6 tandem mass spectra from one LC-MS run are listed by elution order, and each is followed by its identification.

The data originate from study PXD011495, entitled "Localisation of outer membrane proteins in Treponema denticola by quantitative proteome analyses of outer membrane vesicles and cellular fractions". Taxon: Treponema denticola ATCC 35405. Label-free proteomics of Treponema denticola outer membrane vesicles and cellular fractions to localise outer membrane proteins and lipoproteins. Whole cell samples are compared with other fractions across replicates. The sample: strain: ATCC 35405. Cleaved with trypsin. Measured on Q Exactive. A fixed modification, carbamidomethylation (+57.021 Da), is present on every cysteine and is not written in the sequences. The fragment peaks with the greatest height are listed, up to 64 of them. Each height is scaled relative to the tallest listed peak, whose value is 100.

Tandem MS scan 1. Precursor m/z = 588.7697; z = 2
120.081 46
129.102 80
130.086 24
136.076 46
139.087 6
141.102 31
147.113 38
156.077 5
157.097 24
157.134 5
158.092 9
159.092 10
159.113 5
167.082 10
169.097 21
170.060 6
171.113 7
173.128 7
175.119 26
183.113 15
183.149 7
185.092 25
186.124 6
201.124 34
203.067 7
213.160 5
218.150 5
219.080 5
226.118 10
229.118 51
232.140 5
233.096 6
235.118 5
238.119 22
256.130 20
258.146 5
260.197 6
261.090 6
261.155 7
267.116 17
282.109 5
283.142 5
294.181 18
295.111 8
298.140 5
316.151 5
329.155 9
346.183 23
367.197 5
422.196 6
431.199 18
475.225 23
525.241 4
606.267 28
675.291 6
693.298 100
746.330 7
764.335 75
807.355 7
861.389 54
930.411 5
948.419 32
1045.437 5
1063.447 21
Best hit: IDSPASMENGR (near certain, 99%)
Formula: C46H77N15O19S
Intensity explained: 63%
Precursor neutral mass: 1175.525 Da
Explained peaks: 693.298 = y6 | 764.335 = y7 | 861.389 = y8 | 229.118 = b2 | 201.124 = a2 | 948.419 = y9 | 141.102 = internal PA-CO | 606.267 = y5 | 175.119 = y1 | 185.092 = internal SP | 157.097 = internal SP-CO | 475.225 = y4 | 346.183 = y3 | 238.119 = internal SPA-H2O | 1063.447 = y10 | 169.097 = internal PA | 256.130 = internal SPA | 431.199 = y8^2 | 167.082 = internal SP-H2O | 158.092 = y1-NH3 | 329.155 = y3-NH3 | 746.330 = y7-H2O | 203.067 = internal DS | 233.096 = internal ME-CO | 422.196 = y8-H2O^2 | 675.291 = y6-H2O | 261.090 = internal ME | 1045.437 = y10-H2O | 219.080 = internal SM | 298.140 = b3-H2O | 316.151 = b3 | 232.140 = y2 | 930.411 = y9-H2O

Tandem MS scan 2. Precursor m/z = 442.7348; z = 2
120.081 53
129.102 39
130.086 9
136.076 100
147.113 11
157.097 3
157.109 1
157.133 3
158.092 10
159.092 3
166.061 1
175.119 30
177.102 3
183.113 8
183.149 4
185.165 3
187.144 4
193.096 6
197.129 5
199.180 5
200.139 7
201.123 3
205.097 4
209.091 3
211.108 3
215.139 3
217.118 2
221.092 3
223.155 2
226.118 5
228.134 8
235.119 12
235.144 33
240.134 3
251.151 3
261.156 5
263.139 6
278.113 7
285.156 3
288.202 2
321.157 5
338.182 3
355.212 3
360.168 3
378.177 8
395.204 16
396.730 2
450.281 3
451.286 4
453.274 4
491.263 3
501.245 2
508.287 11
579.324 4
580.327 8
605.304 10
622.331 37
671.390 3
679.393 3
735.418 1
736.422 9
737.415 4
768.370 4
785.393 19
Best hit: VYNLGYR (near certain, 99%)
Formula: C41H61N11O11
Intensity explained: 56%
Precursor neutral mass: 883.455 Da
Explained peaks: 136.076 = immonium Y | 622.331 = y5 | 235.144 = a2 | 175.119 = y1 | 785.393 = y6 | 395.204 = y3 | 508.287 = y4 | 158.092 = y1-NH3 | 605.304 = y5-NH3 | 378.177 = y3-NH3 | 228.134 = internal NL | 200.139 = internal NL-CO | 278.113 = internal YN | 263.139 = b2 | 193.096 = internal GY-CO | 321.157 = y2-NH3 | 768.370 = y6-NH3 | 221.092 = internal GY | 285.156 = internal NLG | 491.263 = y4-NH3 | 338.182 = y2 | 157.109 = y1-H2O

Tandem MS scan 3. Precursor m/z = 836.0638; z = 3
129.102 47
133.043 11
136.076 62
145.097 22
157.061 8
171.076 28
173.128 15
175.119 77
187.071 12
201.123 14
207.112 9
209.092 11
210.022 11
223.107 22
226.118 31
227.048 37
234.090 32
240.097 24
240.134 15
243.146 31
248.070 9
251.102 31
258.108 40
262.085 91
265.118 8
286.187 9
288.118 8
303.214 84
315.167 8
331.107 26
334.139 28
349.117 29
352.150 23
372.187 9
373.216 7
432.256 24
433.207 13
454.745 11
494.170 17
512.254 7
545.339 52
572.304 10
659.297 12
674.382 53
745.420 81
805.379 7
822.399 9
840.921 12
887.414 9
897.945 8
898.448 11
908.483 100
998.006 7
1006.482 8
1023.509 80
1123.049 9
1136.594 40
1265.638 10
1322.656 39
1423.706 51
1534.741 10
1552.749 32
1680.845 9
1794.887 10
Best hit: TCSYTVNKETGELDYAEIEKR (near certain, 99%)
Formula: C106H168N28O40S
Intensity explained: 79%
Precursor neutral mass: 2505.170 Da
Explained peaks: 908.483 = y7 | 262.085 = b2 | 303.214 = y2 | 745.420 = y6 | 1023.509 = y8 | 175.119 = y1 | 136.076 = immonium Y | 674.382 = y5 | 545.339 = y4 | 1423.706 = y12 | 1136.594 = y9 | 1322.656 = y11 | 1552.749 = y13 | 234.090 = a2 | 243.146 = internal NK | 251.102 = internal SY | 349.117 = b3 | 334.139 = internal SYT-H2O | 331.107 = b3-H2O | 432.256 = y3 | 352.150 = internal SYT | 223.107 = internal SY-CO | 494.170 = b4-H2O | 173.128 = internal TV-CO | 201.123 = internal TV | 187.071 = internal GE | 840.921 = y14^2 | 133.043 = immonium C(cam) | 898.448 = y15^2 13C | 454.745 = y7^2 | 1265.638 = y10 | 1534.741 = y13-H2O | 1794.887 = y15 | 248.070 = internal CS | 1123.049 = y19^2 | 286.187 = y2-NH3 | 1680.845 = y14 | 372.187 = internal NKE | 265.118 = internal YT | 897.945 = y15^2 | 1006.482 = y8-NH3 | 315.167 = internal TVN | 288.118 = internal ETG | 373.216 = y6^2 | 998.006 = y17^2 | 512.254 = y8^2

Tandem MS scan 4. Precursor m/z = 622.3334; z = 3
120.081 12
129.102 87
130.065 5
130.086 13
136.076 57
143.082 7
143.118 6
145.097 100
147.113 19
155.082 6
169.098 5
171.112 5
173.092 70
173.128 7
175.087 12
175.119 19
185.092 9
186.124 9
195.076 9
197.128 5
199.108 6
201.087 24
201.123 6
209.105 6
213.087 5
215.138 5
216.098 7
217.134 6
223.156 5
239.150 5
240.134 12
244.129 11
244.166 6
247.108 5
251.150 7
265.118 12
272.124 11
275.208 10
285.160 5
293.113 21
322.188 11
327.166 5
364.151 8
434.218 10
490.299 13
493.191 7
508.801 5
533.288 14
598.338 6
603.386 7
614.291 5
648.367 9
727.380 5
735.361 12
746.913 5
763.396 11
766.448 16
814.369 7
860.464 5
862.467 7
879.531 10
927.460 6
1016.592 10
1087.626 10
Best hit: TAAEYEIAHIYISQKK (near certain, 99%)
Formula: C85H133N21O26
Intensity explained: 70%
Precursor neutral mass: 1863.978 Da
Explained peaks: 145.097 = a2 | 129.102 = y1-H2O | 173.092 = b2 | 136.076 = immonium Y | 201.087 = internal AE | 293.113 = internal EY | 147.113 = y1 | 766.448 = y6 | 130.086 = y1-NH3 | 490.299 = y4 | 265.118 = internal EY-CO | 272.124 = internal AAE | 244.129 = b3 | 322.188 = internal IAH | 1016.592 = y8 | 1087.626 = y9 | 879.531 = y7 | 275.208 = y2 | 364.151 = internal AEY | 493.191 = internal AEYE | 173.128 = internal IS-CO | 216.098 = internal SQ | 603.386 = y5 | 143.082 = internal AA | 251.150 = internal HI | 209.105 = internal AH | 201.123 = internal IS | 155.082 = b2-H2O | 223.156 = internal HI-CO | 746.913 = y12^2 | 508.801 = y8^2

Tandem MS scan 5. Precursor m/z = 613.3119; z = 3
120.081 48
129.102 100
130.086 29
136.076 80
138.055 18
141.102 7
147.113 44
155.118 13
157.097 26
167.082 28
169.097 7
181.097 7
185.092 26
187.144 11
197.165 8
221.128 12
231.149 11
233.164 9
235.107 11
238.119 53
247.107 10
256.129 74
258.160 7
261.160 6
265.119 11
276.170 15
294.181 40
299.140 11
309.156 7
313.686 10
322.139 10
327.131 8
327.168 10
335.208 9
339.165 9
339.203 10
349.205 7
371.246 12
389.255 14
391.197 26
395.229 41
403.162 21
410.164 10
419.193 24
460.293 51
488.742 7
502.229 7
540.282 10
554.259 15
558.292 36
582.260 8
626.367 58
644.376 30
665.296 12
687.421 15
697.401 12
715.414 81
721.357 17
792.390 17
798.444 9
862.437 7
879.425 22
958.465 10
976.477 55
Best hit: KFIAPSAM[Oxidation]PSAYYTFK (near certain, 99%)
Formula: C88H128N18O23S
Intensity explained: 86%
Precursor neutral mass: 1836.914 Da
Explained peaks: 129.102 = y1-H2O | 715.414 = b7 | 136.076 = immonium Y | 256.129 = internal APS | 626.367 = b6-H2O | 976.477 = y8 | 238.119 = internal APS-H2O | 460.293 = b4 | 120.081 = immonium F | 147.113 = y1 | 395.229 = y3 | 294.181 = y2 | 558.292 = y4 | 644.376 = b6 | 130.086 = y1-NH3 | 167.082 = internal PS-H2O | 185.092 = internal PS | 157.097 = internal PS-CO | 419.193 = internal PSAY | 879.425 = y7 | 403.162 = internal PSAM[Oxidation] | 792.390 = y6 | 721.357 = y5 | 687.421 = a7 | 276.170 = b2 | 389.255 = b3 | 371.246 = b3-H2O | 697.401 = b7-H2O | 265.119 = internal YT | 299.140 = internal YY-CO | 235.107 = internal AY | 313.686 = b6-H2O^2 | 540.282 = y4-H2O | 327.168 = internal APSA | 322.139 = internal SAY | 958.465 = y8-H2O | 247.107 = internal YT-H2O | 233.164 = internal FI-CO | 582.260 = internal PSAYY | 327.131 = internal YY | 258.160 = b2-H2O | 349.205 = b7-H2O^2 | 141.102 = internal AP-CO | 488.742 = y8^2 | 169.097 = internal AP | 261.160 = internal FI

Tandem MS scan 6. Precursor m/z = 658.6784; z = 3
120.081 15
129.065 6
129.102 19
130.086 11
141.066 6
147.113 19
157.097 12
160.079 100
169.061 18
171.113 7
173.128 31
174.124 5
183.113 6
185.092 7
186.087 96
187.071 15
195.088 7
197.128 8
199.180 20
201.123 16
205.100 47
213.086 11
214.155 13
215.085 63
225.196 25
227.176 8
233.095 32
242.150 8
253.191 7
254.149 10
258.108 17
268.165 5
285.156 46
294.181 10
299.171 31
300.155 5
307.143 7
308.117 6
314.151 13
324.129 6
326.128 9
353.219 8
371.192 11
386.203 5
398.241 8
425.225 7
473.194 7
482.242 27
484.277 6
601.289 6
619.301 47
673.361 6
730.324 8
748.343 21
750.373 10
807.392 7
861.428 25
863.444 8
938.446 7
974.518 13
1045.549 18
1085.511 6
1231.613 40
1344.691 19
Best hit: MTVGQIIGEALLEHGMFK (near certain, 99%)
Formula: C88H144N22O25S2
Intensity explained: 53%
Precursor neutral mass: 1973.013 Da
Explained peaks: 215.085 = b2-H2O | 205.100 = a2 | 619.301 = y5 | 285.156 = internal VGQ | 1231.613 = y11 | 233.095 = b2 | 299.171 = internal GQI | 482.242 = y4 | 861.428 = y7 | 748.343 = y6 | 147.113 = y1 | 1344.691 = y12 | 129.102 = y1-H2O | 1045.549 = y9 | 258.108 = internal GEA | 120.081 = immonium F | 314.151 = b3-H2O | 974.518 = y8 | 371.192 = internal IGEA | 130.086 = y1-NH3 | 294.181 = y2 | 326.128 = internal HGM | 398.241 = internal VGQI | 473.194 = internal HGMF | 425.225 = y3 | 324.129 = internal EHG | 386.203 = internal TVGQ | 300.155 = internal IGE